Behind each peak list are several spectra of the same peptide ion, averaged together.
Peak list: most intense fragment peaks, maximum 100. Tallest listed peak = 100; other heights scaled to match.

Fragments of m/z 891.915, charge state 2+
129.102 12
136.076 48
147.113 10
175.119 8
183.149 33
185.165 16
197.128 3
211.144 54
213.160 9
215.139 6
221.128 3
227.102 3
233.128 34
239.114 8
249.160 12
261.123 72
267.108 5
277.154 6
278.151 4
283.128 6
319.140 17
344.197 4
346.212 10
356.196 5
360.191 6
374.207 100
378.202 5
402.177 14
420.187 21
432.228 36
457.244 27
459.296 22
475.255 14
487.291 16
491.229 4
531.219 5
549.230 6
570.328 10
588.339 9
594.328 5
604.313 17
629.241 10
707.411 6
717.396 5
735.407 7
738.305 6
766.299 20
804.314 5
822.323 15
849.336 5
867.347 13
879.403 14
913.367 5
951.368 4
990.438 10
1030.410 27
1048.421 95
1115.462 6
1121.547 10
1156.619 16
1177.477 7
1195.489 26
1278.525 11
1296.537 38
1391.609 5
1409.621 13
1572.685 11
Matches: {"LPYITFPEGSEEHTY": "secure"}
Share of listed intensity explained: 75% | Backbone bonds with an ion: 10 of 14 | Protein: Pyruvate dehydrogenase E1 component (aceE, P0AFG8) | Location: 437-451 | Residues the ladder does not order: L1-P2, G9-E11, T14-Y15
Interpreted peaks: b3 (374.207) | y9 (1048.421) | int(PY) (261.123) | b2 (211.144) | Imm-Y (136.076) | y11 (1296.537) | int(PY-CO) (233.128) | a2 (183.149) | y9-H2O (1030.410) | y10 (1195.489) | a4 (459.296) | y3 (420.187) | b4 (487.291) | y7 (822.323) | y3-H2O (402.177) | int(PYIT) (475.255) | y12 (1409.621) | int(YI-CO) (249.160) | y11-H2O (1278.525) | y13 (1572.685) | b5-H2O (570.328) | a3 (346.212) | int(PEGSEE) (629.241) | b5 (588.339) | int(HT) (239.114) | y10-H2O (1177.477) | b6 (735.407) | y4 (549.230) | a6 (707.411) | int(YI) (277.154) | int(IT) (215.139) | y2 (283.128) | int(YIT-H2O) (360.191) | int(EH) (267.108) | b6-H2O (717.396) | y4-H2O (531.219) | y7-H2O (804.314) | y12-H2O (1391.609) | b3-H2O (356.196) | int(YIT) (378.202) | y8 (951.368) | int(PE) (227.102) | int(IT-H2O) (197.128)

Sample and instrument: Biological source: Escherichia coli. The peptide ions were fragmented by HCD.